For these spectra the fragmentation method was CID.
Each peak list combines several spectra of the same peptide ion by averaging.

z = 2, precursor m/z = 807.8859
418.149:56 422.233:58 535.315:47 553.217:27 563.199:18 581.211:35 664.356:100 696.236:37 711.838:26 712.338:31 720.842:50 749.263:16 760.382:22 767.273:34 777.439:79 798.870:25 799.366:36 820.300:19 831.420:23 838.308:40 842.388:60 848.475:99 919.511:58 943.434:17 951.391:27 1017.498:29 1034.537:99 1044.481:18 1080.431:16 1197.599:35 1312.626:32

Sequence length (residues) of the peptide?
Residue count: 14.

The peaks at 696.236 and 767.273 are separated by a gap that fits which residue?
The distance between the peaks is 71.037, which fits the residue mass of alanine (A), 71.037.

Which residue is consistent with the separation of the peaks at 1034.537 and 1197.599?
Observed difference: 163.062. Matching residue: tyrosine (Y). Residue mass: 163.063.

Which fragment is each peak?
664.356 is y5, 1034.537 is y9, 848.475 is y7, 777.439 is y6, 422.233 is y3, 919.511 is y8, 418.149 is b4, 720.842 is y12(2+), 535.315 is y4, 838.308 is b8, 696.236 is b6, 799.366 is p-NH3(2+), 1197.599 is y10, 581.211 is b5, 767.273 is b7, 1312.626 is y11, 712.338 is y12-H2O(2+)+i, 951.391 is b9, 553.217 is a5, 711.838 is y12-H2O(2+), 798.870 is p-H2O(2+), 820.300 is b8-H2O, 563.199 is b5-H2O, 1080.431 is b10, 749.263 is b7-H2O

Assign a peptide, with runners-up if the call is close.
SSQDYDAAIEIFQK 0.99

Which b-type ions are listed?
b4, b5, b6, b7, b8, b9 and b10.

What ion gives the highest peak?
The ion y5 accounts for m/z 664.356: the last 5 residues (EIFQK), charge 1+.

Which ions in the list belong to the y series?
y3, y4, y5, y6, y7, y8, y9, y10, y11 and y12.